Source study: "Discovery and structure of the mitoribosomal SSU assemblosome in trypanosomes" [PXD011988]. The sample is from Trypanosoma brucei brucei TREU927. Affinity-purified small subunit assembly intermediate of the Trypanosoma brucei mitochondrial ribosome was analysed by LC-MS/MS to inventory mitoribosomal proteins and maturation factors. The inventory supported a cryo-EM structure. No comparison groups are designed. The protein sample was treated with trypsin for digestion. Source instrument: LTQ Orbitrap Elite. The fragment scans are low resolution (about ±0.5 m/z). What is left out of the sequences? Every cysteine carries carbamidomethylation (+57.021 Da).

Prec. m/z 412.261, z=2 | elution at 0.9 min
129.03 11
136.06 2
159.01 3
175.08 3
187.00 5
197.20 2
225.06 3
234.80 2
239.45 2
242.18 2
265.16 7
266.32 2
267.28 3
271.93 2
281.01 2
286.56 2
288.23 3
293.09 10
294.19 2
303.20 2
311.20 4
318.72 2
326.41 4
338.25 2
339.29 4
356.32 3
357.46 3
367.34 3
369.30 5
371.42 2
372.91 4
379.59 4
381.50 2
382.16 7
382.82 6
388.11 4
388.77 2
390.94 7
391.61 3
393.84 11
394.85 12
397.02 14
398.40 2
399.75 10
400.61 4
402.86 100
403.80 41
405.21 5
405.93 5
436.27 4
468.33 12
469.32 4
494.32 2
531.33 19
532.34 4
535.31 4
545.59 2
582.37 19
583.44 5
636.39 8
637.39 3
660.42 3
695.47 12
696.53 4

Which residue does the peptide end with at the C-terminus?
Arginine (R).

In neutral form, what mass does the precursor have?
822.507 Da [(m/z − 1.00728) × 2].

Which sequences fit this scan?
  KLNPVPR: confident

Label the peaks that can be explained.
  175.08 y1
  468.33 y4
  582.37 y5
  695.47 y6
  242.18 b2
  356.32 b3
  339.29 b3-NH3
  436.27 b4-NH3
  535.31 b5-NH3
  402.86 prec-H2O++
  469.32 y4 13C
  583.44 y5 13C
  696.53 y6 13C

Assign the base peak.
m/z 402.86 corresponds to prec-H2O++, i.e. the whole peptide after loss of water.

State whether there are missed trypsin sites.
n = 1; after K1.